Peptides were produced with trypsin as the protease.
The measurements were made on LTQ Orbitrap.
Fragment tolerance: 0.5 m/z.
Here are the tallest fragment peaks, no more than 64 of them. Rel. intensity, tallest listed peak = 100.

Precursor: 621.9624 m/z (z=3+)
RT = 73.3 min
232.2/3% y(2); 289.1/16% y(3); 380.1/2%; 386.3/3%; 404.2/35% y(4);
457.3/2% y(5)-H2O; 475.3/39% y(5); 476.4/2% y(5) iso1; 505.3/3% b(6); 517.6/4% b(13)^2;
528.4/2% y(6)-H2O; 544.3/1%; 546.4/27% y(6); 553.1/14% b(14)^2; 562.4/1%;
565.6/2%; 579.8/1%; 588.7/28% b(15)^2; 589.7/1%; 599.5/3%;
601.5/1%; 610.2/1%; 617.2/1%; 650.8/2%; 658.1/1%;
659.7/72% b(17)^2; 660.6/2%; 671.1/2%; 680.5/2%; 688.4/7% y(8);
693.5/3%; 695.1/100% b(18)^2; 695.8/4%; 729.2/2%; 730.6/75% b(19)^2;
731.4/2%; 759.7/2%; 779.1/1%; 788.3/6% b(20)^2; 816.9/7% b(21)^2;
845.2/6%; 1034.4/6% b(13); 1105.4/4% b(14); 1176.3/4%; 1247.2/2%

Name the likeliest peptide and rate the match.
GGYGGLGAGSDAAAAAAAADGGR
Assignment confidence: probable, 85%
Also possible: -

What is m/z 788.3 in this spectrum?
The ion at m/z 788.3 is b(20)^2, corresponding to the first 20 residues (GGYGGLGAGSDAAAAAAAAD), charge 2+.